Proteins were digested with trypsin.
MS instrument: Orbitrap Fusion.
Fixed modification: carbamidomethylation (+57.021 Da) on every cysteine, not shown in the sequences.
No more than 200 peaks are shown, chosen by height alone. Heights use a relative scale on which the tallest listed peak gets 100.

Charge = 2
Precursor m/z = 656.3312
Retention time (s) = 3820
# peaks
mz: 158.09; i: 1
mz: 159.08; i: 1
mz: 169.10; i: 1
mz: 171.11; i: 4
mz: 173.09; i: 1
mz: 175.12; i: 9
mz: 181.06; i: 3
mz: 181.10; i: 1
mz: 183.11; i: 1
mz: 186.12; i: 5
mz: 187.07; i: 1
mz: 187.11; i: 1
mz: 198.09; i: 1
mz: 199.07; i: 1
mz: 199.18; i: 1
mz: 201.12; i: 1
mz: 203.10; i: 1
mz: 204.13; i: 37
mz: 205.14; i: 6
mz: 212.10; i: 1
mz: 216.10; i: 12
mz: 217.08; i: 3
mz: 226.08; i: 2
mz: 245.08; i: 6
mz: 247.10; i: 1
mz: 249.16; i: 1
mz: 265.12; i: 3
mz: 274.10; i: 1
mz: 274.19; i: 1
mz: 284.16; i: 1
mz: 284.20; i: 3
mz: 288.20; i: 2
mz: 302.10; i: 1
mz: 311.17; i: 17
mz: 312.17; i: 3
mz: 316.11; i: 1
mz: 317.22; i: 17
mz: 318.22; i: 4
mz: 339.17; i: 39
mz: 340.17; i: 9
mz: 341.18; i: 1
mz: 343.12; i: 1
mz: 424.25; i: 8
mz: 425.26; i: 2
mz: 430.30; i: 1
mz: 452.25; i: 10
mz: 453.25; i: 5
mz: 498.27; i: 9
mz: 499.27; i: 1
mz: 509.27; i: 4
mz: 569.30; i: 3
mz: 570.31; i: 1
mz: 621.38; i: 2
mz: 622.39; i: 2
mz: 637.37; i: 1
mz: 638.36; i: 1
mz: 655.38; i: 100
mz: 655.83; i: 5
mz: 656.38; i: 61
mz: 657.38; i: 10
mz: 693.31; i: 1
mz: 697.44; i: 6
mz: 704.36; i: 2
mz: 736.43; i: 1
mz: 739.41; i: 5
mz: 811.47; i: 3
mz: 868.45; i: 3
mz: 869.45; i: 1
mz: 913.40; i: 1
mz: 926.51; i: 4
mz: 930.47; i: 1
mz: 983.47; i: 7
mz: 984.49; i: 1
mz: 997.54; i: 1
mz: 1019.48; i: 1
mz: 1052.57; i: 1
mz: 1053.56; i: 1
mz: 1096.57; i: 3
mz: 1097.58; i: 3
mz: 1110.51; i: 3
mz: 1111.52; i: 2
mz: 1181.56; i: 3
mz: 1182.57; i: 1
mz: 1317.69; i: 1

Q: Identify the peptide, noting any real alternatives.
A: SQIDEGLAPPER
Estimated confidence: 99%

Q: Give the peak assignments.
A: [(175.12, "y1 +R"), (498.27, "y4 +PPE"), (569.30, "y5 +A"), (739.41, "y7 +GL"), (868.45, "y8 +E"), (983.47, "y9 +D"), (1096.57, "y10 +I"), (216.10, "b2 +SQ"), (158.09, "y1-17"), (198.09, "b2-18"), (199.07, "b2-17"), (311.17, "b3-18"), (302.10, "DEG internal"), (312.17, "b3-18 isotope"), (499.27, "y4 isotope"), (570.31, "y5 isotope"), (869.45, "y8 isotope")]
Another precursor seems to contribute: DEAADNPAVLAAR, 2+, precursor 656.83. Ions: b2 245.08, b3 316.11, y7 697.44, y8 811.47, y9 926.51, y10 997.54